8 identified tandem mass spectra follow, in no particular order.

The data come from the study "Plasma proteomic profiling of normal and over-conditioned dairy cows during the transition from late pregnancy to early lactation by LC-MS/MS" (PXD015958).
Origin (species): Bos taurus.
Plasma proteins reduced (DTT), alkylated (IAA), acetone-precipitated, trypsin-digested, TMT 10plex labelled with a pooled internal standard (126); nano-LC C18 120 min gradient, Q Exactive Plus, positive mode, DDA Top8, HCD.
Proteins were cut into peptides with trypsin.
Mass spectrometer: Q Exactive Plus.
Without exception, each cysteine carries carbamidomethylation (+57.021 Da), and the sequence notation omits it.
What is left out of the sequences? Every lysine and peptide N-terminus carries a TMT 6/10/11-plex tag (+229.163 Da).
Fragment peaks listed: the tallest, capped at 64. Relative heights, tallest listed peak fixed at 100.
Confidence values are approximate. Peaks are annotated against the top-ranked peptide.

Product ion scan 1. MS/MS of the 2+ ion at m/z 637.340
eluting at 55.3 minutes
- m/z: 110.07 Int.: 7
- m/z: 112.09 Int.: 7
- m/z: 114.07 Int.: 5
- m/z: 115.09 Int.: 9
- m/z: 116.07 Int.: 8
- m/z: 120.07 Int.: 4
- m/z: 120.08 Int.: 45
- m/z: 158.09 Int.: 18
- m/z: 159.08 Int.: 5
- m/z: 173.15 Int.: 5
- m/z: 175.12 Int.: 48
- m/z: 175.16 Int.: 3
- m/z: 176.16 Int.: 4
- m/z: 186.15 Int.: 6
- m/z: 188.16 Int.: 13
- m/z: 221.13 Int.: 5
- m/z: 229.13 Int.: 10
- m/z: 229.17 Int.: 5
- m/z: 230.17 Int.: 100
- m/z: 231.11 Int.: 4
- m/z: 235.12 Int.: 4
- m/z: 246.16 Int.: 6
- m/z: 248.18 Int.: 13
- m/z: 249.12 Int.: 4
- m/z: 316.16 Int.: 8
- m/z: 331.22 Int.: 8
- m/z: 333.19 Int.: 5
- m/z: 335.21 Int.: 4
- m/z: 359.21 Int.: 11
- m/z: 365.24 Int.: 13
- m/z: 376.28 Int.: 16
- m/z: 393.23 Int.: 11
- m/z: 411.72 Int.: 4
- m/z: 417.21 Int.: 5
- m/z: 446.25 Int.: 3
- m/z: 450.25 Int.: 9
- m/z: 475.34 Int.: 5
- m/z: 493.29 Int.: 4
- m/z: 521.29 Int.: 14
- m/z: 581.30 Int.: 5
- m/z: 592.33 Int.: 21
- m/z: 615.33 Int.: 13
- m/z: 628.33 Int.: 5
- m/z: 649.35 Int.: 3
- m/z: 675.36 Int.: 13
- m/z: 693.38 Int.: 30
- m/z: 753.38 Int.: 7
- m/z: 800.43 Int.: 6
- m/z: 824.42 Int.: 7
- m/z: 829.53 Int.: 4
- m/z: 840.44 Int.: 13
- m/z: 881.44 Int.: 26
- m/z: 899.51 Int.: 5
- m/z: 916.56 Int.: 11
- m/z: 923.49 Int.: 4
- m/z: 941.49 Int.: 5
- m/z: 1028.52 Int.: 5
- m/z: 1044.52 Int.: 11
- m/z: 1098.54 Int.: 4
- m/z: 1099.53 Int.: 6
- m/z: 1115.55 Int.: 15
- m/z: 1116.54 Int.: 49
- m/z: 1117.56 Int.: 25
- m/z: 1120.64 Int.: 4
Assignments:
  175.12 y1 +R
  246.16 y2 +A
  333.19 y3 +S
  581.30 y5 +FT
  753.38 y7 +AT
  824.42 y8 +A
  881.44 y9 +G
  393.23 b1 +Y
  450.25 b2 +G
  521.29 b3 +A
  592.33 b4 +A
  693.38 b5 +T
  840.44 b6 +F
  941.49 b7 +T
  1028.52 b8 +S
  158.09 y1-NH3
  229.13 y2-NH3
  316.16 y3-NH3
  417.21 y4-NH3
  675.36 b5-H2O
  923.49 b7-H2O
  365.24 a1
  493.29 a3
  628.33 precursor-H2O 2+
  159.08 SA internal
  221.13 TF-CO internal
  231.11 TF-H2O internal
  249.12 TF internal
  112.09 imm. R-NH3
  120.08 imm. F
  230.17 whole tag
Putative peptide: YGAATFTSAR
P(correct): 99%
Lower-ranked matches: none close
Intensity explained: 61% | Cleavages seen: 9 of 9 | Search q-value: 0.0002 | Source protein: Alpha-2-macroglobulin (A2M, Q7SIH1) | Organism: Bos taurus | Order not shown by the fragments: none

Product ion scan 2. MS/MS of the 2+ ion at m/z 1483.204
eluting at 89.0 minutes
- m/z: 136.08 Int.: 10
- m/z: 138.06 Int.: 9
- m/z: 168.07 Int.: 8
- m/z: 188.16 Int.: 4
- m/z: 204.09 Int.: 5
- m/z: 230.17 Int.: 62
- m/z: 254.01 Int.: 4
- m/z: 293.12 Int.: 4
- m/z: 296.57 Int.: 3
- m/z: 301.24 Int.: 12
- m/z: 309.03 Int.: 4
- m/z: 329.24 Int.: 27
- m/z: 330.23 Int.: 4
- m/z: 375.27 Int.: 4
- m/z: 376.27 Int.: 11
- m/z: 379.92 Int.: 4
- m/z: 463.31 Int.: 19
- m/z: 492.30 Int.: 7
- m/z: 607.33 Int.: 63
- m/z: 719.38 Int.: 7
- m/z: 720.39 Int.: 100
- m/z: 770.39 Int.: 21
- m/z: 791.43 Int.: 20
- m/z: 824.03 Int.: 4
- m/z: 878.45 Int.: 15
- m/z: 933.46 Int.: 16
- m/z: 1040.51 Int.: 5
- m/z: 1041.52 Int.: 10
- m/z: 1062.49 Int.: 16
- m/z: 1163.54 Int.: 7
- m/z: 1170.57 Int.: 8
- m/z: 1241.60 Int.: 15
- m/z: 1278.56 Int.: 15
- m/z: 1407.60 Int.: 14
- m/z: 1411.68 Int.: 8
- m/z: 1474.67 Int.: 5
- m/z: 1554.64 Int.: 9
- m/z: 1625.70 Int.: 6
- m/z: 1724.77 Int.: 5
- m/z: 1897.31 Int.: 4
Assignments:
  376.27 y1 +K
  463.31 y2 +S
  720.39 y4 +PC
  791.43 y5 +A
  878.45 y6 +S
  1041.52 y7 +Y
  1170.57 y8 +E
  1241.60 y9 +A
  329.24 b1 +V
  492.30 b2 +Y
  607.33 b3 +D
  770.39 b4 +Y
  933.46 b5 +Y
  1062.49 b6 +E
  1163.54 b7 +T
  1278.56 b8 +D
  1407.60 b9 +E
  1625.70 b11 +FA
  1724.77 b12 +V
  301.24 a1
  1474.67 precursor-NH3 2+
  136.08 imm. Y
  230.17 whole tag
Putative peptide: VYDYYETDEFAVAEYSAPCSK
P(correct): 90%
Lower-ranked matches: none close
Intensity explained: 84% | Cleavages seen: 18 of 20 | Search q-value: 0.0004 | Source protein: Alpha-2-macroglobulin (A2M, Q7SIH1) | Organism: Bos taurus | Order not shown by the fragments: F10-A11, P18-C19

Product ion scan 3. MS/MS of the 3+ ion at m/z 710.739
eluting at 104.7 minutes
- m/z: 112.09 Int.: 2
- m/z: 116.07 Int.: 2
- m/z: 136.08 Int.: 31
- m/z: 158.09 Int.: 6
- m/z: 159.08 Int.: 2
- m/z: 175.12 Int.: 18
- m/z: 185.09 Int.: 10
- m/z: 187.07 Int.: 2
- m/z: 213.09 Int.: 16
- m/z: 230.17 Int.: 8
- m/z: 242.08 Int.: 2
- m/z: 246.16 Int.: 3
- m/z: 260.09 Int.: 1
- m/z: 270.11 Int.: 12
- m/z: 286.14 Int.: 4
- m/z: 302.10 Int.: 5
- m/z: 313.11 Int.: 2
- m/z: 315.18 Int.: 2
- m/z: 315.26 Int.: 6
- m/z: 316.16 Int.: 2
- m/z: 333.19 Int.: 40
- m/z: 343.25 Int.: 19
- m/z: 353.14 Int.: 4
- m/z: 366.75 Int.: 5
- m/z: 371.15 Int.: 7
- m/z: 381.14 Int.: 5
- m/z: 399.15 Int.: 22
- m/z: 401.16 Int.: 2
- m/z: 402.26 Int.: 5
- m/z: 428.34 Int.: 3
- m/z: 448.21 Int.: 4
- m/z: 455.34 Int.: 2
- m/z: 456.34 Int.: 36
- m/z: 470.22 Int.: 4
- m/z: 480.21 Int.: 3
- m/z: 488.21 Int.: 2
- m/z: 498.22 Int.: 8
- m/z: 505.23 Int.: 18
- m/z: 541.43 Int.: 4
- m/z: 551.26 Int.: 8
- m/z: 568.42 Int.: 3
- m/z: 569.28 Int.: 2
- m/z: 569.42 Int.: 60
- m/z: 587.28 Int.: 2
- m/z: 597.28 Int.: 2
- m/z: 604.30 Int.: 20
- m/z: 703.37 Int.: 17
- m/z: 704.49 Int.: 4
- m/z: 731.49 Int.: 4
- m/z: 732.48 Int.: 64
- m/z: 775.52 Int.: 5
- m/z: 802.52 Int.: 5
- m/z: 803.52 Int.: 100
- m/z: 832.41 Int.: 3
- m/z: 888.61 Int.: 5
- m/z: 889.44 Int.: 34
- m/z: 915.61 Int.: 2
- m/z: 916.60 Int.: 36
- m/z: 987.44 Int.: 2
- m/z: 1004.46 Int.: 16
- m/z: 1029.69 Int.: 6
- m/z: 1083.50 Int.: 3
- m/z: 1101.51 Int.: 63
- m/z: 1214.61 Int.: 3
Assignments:
  175.12 y1 +R
  246.16 y2 +A
  333.19 y3 +S
  448.21 y4 +D
  505.23 y5 +G
  604.30 y6 +V
  703.37 y7 +V
  832.41 y8 +E
  889.44 y9 +G
  1004.46 y10 +D
  1101.51 y11 +P
  551.26 y11 2+
  1214.61 y12 +L
  343.25 b1 +L
  456.34 b2 +L
  569.42 b3 +I
  732.48 b4 +Y
  803.52 b5 +A
  916.60 b6 +I
  1029.69 b7 +L
  158.09 y1-NH3
  315.18 y3-H2O
  316.16 y3-NH3
  488.21 y5-NH3
  587.28 y6-NH3
  987.44 y10-NH3
  1083.50 y11-H2O
  315.26 a1
  428.34 a2
  541.43 a3
  704.49 a4
  775.52 a5
  888.61 a6
  159.08 SA internal
  185.09 PD-CO internal
  187.07 GE internal
  213.09 PD internal
  242.08 GDS-H2O internal
  260.09 GDS internal
  270.11 PDG internal
  286.14 GEV internal
  302.10 DGE internal
  399.15 PDGE internal
  401.16 DGEV internal
  498.22 PDGEV internal
  112.09 imm. R-NH3
  136.08 imm. Y
  230.17 whole tag
Putative peptide: LLIYAILPDGEVVGDSAR
P(correct): 99%
Lower-ranked matches: none close
Intensity explained: 93% | Cleavages seen: 17 of 17 | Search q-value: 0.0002 | Source protein: Alpha-2-macroglobulin (A2M, Q7SIH1) | Organism: Bos taurus | Order not shown by the fragments: none

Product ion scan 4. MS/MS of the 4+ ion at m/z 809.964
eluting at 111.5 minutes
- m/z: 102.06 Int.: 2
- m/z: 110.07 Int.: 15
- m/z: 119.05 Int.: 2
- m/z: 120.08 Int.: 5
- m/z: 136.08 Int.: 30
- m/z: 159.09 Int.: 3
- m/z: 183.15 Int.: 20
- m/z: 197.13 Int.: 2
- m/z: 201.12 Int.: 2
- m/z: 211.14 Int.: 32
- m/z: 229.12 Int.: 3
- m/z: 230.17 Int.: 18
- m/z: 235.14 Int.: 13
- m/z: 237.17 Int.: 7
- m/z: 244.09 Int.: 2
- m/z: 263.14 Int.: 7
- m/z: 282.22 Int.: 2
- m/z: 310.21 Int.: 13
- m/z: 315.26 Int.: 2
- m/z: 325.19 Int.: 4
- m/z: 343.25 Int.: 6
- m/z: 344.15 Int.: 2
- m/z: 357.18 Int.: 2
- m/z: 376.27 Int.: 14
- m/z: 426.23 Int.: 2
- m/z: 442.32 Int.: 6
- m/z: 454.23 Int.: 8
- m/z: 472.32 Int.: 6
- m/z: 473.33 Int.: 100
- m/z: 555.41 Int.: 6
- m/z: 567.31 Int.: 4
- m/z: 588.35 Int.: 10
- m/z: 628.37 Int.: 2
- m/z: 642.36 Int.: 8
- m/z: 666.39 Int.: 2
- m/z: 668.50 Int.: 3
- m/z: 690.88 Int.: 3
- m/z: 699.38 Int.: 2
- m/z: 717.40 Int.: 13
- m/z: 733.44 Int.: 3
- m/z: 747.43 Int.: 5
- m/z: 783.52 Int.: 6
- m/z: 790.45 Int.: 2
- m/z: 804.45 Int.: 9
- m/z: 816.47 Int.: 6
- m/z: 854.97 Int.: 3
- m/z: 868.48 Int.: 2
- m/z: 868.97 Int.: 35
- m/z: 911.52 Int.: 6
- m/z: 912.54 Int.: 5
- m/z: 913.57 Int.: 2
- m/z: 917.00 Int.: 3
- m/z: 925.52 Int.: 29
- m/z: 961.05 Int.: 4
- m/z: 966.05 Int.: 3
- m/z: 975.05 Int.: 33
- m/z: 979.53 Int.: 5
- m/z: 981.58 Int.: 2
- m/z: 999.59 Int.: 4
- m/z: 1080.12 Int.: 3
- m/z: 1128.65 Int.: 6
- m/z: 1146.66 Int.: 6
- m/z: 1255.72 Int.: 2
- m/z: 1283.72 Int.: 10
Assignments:
  376.27 y1 +K
  473.33 y2 +P
  237.17 y2 2+
  588.35 y3 +D
  717.40 y4 +E
  816.47 y5 +V
  979.53 y6 +Y
  343.25 b1 +I
  442.32 b2 +V
  555.41 b3 +L
  668.50 b4 +L
  783.52 b5 +D
  999.59 b7 +ES
  1146.66 b8 +F
  1283.72 b9 +H
  642.36 b9 2+
  690.88 b10 2+ +P
  747.43 b11 2+ +L
  804.45 b12 2+ +N
  868.97 b13 2+ +E
  925.52 b14 2+ +L
  975.05 b15 2+ +V
  1080.12 b17 2+ +PL
  699.38 y4-H2O
  981.58 b7-H2O
  1128.65 b8-H2O
  917.00 b14-NH3 2+
  966.05 b15-H2O 2+
  315.26 a1
  1255.72 a9
  183.15 PL-CO internal
  197.13 VP internal
  201.12 LD-CO internal
  211.14 PL internal
  229.12 LD internal
  235.14 VY-CO internal
  244.09 NE internal
  263.14 VY internal
  310.21 LVP internal
  325.19 PLN internal
  344.15 VED internal
  357.18 LNE internal
  454.23 PLNE internal
  567.31 PLNEL internal
  102.06 imm. E
  110.07 imm. H
  120.08 imm. F
  136.08 imm. Y
  230.17 whole tag
Putative peptide: IVLLDESFHPLNELVPLVYVEDPK
P(correct): 99%
Lower-ranked matches: none close
Intensity explained: 92% | Cleavages seen: 21 of 23 | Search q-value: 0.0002 | Source protein: Alpha-2-macroglobulin (A2M, Q7SIH1) | Organism: Bos taurus | Order not shown by the fragments: E6-S7, P16-L17

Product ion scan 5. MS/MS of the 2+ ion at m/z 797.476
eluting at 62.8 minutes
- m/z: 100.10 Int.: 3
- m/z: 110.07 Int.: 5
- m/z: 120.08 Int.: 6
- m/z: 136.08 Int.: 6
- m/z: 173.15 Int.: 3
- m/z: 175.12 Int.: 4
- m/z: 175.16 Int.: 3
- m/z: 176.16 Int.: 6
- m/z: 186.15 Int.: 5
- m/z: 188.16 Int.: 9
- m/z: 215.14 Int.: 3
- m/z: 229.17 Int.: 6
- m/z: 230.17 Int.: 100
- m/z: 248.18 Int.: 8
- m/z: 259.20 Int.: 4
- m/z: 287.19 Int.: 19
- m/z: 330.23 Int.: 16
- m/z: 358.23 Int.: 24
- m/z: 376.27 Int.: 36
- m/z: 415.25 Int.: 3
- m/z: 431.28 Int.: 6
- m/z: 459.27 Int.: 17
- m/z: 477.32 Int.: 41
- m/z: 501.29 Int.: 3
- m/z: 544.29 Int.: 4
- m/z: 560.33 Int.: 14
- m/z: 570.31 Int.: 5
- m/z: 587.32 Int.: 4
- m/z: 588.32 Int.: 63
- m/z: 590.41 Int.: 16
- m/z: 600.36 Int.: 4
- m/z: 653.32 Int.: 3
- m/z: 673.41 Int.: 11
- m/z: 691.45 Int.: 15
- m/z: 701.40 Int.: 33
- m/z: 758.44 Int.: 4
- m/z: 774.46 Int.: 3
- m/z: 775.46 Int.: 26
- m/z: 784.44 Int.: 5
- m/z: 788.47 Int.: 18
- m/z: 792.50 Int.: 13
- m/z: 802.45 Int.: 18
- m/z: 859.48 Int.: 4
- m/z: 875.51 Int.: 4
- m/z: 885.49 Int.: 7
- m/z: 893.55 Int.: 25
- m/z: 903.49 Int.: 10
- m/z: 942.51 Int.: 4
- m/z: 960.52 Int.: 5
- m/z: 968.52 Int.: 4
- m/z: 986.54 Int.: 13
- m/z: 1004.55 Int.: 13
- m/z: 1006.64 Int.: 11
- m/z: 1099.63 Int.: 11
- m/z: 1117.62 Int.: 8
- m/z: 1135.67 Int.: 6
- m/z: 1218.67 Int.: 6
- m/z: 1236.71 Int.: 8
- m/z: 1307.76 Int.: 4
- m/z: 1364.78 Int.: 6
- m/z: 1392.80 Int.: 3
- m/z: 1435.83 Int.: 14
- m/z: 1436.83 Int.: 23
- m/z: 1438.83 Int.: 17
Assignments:
  376.27 y1 +K
  477.32 y2 +T
  590.41 y3 +I
  691.45 y4 +T
  792.50 y5 +T
  893.55 y6 +T
  1006.64 y7 +I
  1135.67 y8 +E
  1307.76 y10 +AT
  287.19 b1 +G
  358.23 b2 +A
  459.27 b3 +T
  588.32 b4 +E
  701.40 b5 +I
  802.45 b6 +T
  903.49 b7 +T
  1004.55 b8 +T
  1117.62 b9 +I
  1218.67 b10 +T
  570.31 b4-H2O
  784.44 b6-H2O
  885.49 b7-H2O
  986.54 b8-H2O
  1099.63 b9-H2O
  259.20 a1
  330.23 a2
  431.28 a3
  560.33 a4
  673.41 a5
  788.47 precursor-H2O 2+
  215.14 IT internal
  230.17 whole tag
Putative peptide: GATEITTTITK
P(correct): 99%
Lower-ranked matches: none close
Intensity explained: 74% | Cleavages seen: 10 of 10 | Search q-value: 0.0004 | Source protein: Alpha-2-macroglobulin (A2M, Q7SIH1) | Organism: Bos taurus | Order not shown by the fragments: none

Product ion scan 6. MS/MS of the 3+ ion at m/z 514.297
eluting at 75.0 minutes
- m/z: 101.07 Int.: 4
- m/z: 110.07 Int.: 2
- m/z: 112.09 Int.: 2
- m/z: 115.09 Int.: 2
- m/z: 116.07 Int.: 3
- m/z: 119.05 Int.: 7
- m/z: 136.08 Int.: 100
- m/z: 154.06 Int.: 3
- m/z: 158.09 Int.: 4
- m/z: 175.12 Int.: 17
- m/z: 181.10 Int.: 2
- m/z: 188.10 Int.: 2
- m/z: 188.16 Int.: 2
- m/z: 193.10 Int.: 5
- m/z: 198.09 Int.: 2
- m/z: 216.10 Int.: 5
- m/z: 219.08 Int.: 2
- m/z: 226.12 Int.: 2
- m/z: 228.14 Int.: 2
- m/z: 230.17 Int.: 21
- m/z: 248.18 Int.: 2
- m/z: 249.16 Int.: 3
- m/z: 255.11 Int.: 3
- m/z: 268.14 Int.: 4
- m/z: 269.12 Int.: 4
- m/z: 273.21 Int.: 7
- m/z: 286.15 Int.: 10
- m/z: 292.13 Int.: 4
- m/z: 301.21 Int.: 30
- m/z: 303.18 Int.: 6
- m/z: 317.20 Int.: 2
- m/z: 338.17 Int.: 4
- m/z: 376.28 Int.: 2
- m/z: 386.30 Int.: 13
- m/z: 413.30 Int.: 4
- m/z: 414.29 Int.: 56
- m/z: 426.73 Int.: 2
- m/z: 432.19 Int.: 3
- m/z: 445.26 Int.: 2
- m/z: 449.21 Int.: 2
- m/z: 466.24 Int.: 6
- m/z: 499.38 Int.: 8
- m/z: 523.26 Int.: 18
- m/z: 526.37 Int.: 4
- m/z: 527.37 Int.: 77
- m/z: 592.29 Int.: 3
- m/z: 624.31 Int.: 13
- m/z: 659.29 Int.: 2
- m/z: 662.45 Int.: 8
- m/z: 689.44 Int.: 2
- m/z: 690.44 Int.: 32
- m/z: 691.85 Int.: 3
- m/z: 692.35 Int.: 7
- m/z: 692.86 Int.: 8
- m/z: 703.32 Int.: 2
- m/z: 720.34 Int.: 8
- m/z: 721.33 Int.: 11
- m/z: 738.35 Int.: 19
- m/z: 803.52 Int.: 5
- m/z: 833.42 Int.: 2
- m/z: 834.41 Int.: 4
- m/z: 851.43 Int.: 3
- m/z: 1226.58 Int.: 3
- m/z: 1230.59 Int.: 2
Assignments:
  175.12 y1 +R
  303.18 y2 +Q
  466.24 y3 +Y
  523.26 y4 +G
  624.31 y5 +T
  738.35 y6 +N
  851.43 y7 +L
  301.21 b1 +A
  414.29 b2 +I
  527.37 b3 +L
  690.44 b4 +Y
  803.52 b5 +L
  158.09 y1-NH3
  286.15 y2-NH3
  449.21 y3-NH3
  720.34 y6-H2O
  721.33 y6-NH3
  833.42 y7-H2O
  834.41 y7-NH3
  273.21 a1
  386.30 a2
  499.38 a3
  662.45 a4
  188.10 NT-CO internal
  198.09 NT-H2O internal
  216.10 NT internal
  228.14 LN internal
  292.13 YQ internal
  101.07 imm. Q
  112.09 imm. R-NH3
  136.08 imm. Y
  230.17 whole tag
Putative peptide: AILYLNTGYQR
P(correct): 90%
Lower-ranked matches: none close
Intensity explained: 84% | Cleavages seen: 10 of 10 | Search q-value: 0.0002 | Source protein: Alpha-2-macroglobulin (A2M, Q7SIH1) | Organism: Bos taurus | Order not shown by the fragments: none

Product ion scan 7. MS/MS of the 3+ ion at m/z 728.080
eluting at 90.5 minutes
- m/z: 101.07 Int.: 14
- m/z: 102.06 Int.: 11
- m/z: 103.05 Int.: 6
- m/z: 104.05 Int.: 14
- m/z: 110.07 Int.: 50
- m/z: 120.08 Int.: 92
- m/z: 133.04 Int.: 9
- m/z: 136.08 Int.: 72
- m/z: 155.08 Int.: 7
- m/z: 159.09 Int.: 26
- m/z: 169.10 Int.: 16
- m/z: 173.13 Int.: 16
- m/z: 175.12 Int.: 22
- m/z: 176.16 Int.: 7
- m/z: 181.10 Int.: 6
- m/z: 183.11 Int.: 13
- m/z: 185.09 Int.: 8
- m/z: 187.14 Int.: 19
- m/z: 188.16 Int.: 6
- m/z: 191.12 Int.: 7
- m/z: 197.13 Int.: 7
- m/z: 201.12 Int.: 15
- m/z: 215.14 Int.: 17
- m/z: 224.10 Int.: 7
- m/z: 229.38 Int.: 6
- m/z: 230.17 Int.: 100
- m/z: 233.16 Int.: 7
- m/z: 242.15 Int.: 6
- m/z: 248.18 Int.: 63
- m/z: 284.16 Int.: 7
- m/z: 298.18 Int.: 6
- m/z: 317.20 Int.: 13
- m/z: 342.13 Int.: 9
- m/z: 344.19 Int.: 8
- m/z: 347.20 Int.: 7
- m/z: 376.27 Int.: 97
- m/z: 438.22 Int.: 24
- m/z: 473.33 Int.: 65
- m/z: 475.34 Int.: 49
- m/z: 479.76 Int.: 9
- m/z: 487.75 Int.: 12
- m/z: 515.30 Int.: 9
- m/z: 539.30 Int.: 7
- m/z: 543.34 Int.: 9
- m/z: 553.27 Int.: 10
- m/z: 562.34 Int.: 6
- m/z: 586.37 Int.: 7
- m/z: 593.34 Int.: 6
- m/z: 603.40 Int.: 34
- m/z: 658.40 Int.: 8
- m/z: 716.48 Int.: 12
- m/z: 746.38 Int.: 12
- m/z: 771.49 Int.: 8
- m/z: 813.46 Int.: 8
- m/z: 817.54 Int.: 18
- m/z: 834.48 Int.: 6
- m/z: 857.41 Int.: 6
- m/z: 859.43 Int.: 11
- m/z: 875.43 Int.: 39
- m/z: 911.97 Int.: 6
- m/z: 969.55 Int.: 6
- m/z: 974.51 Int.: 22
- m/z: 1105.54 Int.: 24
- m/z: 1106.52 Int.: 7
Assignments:
  376.27 y1 +K
  475.34 y2 +V
  603.40 y3 +Q
  716.48 y4 +I
  817.54 y5 +T
  317.20 b1 +S
  746.38 b5
  875.43 b6 +E
  974.51 b7 +V
  1105.54 b8 +M
  586.37 y3-NH3
  857.41 b6-H2O
  101.07 imm. Q
  102.06 imm. E
  104.05 imm. M
  120.08 imm. F
  230.17 whole tag
Putative peptide: SP(ox)TSQEVMFLTIQVK
P(correct): 98%
Lower-ranked matches: none close
Intensity explained: 46% | Cleavages seen: 10 of 14 | Source protein: Alpha-2-macroglobulin (A2M, Q7SIH1) | Organism: Bos taurus | Order not shown by the fragments: P2-Q5, F9-L10

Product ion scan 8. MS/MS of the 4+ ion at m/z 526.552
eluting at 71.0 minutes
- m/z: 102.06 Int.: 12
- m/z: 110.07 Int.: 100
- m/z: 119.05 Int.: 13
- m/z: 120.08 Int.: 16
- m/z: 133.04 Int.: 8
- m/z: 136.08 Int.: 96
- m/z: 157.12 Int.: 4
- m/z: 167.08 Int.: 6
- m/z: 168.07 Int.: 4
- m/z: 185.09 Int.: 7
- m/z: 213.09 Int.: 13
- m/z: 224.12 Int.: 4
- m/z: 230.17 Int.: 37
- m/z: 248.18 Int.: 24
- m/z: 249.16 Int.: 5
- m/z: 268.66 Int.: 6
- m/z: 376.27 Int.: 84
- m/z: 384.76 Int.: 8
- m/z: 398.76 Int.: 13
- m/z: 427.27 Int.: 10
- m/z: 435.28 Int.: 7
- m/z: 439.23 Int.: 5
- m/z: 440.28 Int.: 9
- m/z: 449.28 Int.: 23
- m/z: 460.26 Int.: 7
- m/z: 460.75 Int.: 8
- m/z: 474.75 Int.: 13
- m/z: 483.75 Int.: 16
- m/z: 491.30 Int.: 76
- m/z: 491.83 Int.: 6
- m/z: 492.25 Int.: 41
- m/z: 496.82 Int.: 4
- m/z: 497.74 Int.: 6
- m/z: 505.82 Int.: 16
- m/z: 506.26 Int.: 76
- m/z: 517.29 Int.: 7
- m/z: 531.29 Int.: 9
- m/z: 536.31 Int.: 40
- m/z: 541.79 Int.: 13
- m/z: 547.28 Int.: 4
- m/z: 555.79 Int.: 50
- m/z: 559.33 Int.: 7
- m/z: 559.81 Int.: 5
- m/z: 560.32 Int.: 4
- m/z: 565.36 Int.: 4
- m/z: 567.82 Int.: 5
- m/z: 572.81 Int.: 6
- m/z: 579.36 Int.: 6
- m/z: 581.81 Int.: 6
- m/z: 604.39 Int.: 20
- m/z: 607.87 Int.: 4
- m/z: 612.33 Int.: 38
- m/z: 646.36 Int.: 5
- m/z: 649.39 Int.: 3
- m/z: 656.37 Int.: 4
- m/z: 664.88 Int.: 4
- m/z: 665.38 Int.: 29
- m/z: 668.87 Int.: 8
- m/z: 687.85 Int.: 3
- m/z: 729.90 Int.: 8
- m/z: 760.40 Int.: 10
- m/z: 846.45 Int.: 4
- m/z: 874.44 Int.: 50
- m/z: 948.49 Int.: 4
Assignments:
  376.27 y1 +K
  491.30 y2 +D
  604.39 y3 +L
  460.26 b2 +TE
  559.33 b3 +V
  646.36 b4 +S
  760.40 b5 +N
  874.44 b6 +N
  506.26 b7 2+ +H
  555.79 b8 2+ +V
  612.33 b9 2+ +L
  668.87 b10 2+ +I
  497.74 b7-NH3 2+
  547.28 b8-NH3 2+
  846.45 a6
  102.06 imm. E
  110.07 imm. H
  136.08 imm. Y
  230.17 whole tag
Putative peptide: TEVSNNHVLIYLDK
P(correct): 99%
Lower-ranked matches: none close
Intensity explained: 60% | Cleavages seen: 12 of 13 | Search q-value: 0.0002 | Source protein: Alpha-2-macroglobulin (A2M, Q7SIH1) | Organism: Bos taurus | Order not shown by the fragments: T1-E2